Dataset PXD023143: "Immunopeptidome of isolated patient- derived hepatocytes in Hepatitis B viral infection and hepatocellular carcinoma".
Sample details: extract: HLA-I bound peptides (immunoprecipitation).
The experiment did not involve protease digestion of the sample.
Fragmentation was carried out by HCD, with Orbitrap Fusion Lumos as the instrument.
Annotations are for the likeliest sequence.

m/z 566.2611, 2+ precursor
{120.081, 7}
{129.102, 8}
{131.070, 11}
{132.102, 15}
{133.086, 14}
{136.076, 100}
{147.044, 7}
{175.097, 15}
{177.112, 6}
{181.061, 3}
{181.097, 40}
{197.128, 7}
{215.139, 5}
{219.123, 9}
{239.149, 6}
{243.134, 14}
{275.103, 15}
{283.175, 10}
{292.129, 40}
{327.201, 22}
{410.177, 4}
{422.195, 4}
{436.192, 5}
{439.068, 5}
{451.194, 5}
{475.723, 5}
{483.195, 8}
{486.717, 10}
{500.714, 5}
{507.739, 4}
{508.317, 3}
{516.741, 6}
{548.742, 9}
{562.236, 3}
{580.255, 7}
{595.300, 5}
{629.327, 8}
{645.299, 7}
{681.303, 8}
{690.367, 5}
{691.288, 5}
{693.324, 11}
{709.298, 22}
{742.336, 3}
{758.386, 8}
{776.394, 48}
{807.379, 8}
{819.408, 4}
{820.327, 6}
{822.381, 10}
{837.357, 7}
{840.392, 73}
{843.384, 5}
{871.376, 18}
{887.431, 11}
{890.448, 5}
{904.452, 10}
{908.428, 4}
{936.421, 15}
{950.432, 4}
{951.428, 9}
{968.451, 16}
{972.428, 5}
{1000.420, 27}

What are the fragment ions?
120.081	immonium F
132.102	y1+
136.076	immonium Y
243.134	y2-H2O+
275.103	b2-NH3+
292.129	b2+
436.192	b6++
475.723	y7-H2O++
500.714	b7++
580.255	int(FRM[Oxidation]E)
595.300	b4+
629.327	y5-CH4SO+
693.324	y5+
742.336	b5+
776.394	y6-CH4SO+
807.379	b6-CH4SO+
822.381	y6-H2O+
840.392	y6+
843.384	a6+
871.376	b6+
904.452	y7-CH4SO+
936.421	b7-CH4SO+
950.432	y7-H2O+
951.428	y7-NH3+
968.451	y7+
972.428	a7+
1000.420	b7+

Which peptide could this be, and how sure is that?
1. YQFRM[Oxidation]EEI [99%]

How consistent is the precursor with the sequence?
The error is +0.9 ppm, given a calculated m/z of 566.2606.

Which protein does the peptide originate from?
Probable ATP-dependent RNA helicase DDX56 (DDX56, Q9NY93), residues 416 to 423.

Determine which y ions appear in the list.
y1, y5, y6 and y7.

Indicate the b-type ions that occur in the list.
b2, b4, b5, b6 and b7.